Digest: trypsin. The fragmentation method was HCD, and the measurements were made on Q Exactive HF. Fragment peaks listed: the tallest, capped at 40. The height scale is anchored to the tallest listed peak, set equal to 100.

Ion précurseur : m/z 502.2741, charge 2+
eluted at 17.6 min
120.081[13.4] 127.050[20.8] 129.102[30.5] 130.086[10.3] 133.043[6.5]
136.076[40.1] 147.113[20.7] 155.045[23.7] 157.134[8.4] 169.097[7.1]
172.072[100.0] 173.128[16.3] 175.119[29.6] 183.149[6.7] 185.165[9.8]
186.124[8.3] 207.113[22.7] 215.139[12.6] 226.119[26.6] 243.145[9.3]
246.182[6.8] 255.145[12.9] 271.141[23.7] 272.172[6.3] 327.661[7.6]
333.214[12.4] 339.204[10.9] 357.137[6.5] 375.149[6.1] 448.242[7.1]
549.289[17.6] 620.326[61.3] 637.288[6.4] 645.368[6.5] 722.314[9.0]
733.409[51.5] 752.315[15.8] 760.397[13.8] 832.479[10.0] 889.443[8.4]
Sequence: GNVLATDSVK - high
Modified residues: none
Molecular formula: C42H74N12O16
Share of listed intensity explained: 54%
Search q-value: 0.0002
Peak identities:
120.081[13.4](none) 127.050[20.8](none) 129.102[30.5](y1-H2O) 130.086[10.3](y1-NH3) 133.043[6.5](none)
136.076[40.1](none) 147.113[20.7](y1) 155.045[23.7](b2-NH3) 157.134[8.4](none) 169.097[7.1](none)
172.072[100.0](b2) 173.128[16.3](none) 175.119[29.6](none) 183.149[6.7](none) 185.165[9.8](none)
186.124[8.3](none) 207.113[22.7](none) 215.139[12.6](none) 226.119[26.6](none) 243.145[9.3](a3)
246.182[6.8](y2) 255.145[12.9](none) 271.141[23.7](b3) 272.172[6.3](none) 327.661[7.6](none)
333.214[12.4](y3) 339.204[10.9](none) 357.137[6.5](none) 375.149[6.1](ATDS internal) 448.242[7.1](y4)
549.289[17.6](y5) 620.326[61.3](y6) 637.288[6.4](none) 645.368[6.5](none) 722.314[9.0](none)
733.409[51.5](y7) 752.315[15.8](none) 760.397[13.8](none) 832.479[10.0](y8) 889.443[8.4](none)